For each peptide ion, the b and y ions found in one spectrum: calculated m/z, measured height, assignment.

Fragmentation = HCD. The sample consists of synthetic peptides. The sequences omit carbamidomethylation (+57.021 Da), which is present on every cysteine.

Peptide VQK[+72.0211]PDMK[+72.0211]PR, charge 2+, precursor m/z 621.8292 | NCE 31
[
175.119;5 = y1
228.134;28 = b2
272.172;8 = y2
302.168;1 = y4^2
408.208;6 = y6^2
428.250;31 = b3
472.288;3 = y3
508.266;16 = y7^2
572.295;2 = y8^2
603.328;23 = y4
718.355;4 = y5
771.371;1 = b6
815.408;100 = y6
971.487;1 = b7
1015.524;34 = y7
1143.583;1 = y8
]

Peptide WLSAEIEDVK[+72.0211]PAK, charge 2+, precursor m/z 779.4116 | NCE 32
[
147.113;100 = y1
218.150;19 = y2
300.171;28 = b2
315.203;41 = y3
387.203;38 = b3
700.366;12 = b6
729.414;3 = y6
858.457;42 = y7
944.436;9 = b8
971.541;30 = y8
1100.583;13 = y9
1258.652;38 = y11
1340.673;4 = b11
1371.737;15 = y12
]

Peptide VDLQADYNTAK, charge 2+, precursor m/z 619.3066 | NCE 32
[
147.113;20 = y1
215.103;50 = b2
218.150;14 = y2
319.198;11 = y3
328.187;17 = b3
356.169;5 = y6^2
433.241;17 = y4
455.717;2 = y8^2
456.245;9 = b4
512.259;4 = y9^2
527.282;2 = b5
596.304;28 = y5
642.309;1 = b6
711.331;37 = y6
782.368;100 = y7
805.373;1 = b7
910.427;37 = y8
1020.463;1 = b9
1023.511;20 = y9
1091.500;1 = b10
1138.537;18 = y10
]

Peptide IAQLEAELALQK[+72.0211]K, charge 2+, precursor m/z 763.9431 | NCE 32
[
147.113;100 = y1
185.128;6 = b2
347.229;4 = y2
475.287;7 = y3
486.790;2 = y8^2
551.311;1 = y9^2
588.372;6 = y4
659.409;5 = y5
671.882;1 = y11^2
755.393;1 = b7
772.493;3 = y6
868.477;2 = b8
901.535;2 = y7
939.515;2 = b9
972.572;5 = y8
1101.615;4 = y9
1214.699;4 = y10
1342.758;2 = y11
1413.795;1 = y12
]

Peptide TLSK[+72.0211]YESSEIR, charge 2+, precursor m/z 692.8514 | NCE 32
[
175.119;50 = y1
215.139;48 = b2
288.203;23 = y2
296.158;1 = y5^2
302.171;5 = b3
333.179;8 = b5^2
417.246;9 = y3
441.216;1 = b7^2
504.278;7 = y4
542.269;16 = y8^2
591.310;31 = y5
665.350;5 = b5
720.352;45 = y6
883.416;100 = y7
1083.532;21 = y8
1097.500;2 = b9
1170.564;75 = y9
]

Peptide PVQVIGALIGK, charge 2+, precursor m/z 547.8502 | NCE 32
[
147.113;78 = y1
197.128;100 = b2
204.134;74 = y2
317.218;46 = y3
325.187;86 = b3
424.255;32 = b4
430.302;19 = y4
501.340;5 = y5
537.340;11 = b5
558.361;26 = y6
665.398;15 = b7
671.445;51 = y7
770.513;39 = y8
778.482;4 = b8
898.572;73 = y9
997.640;31 = y10
]

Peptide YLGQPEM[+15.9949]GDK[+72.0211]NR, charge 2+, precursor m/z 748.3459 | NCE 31
[
175.119;34 = y1
277.155;62 = b2
289.162;5 = y2
334.176;10 = b3
462.235;8 = b4
469.206;1 = y7^2
489.278;11 = y3
517.732;60 = y8^2
661.326;18 = y5
688.330;1 = b6
808.362;14 = y6
892.387;1 = b8
937.404;4 = y7
1034.457;100 = y8
1162.516;3 = y9
1219.537;19 = y10
]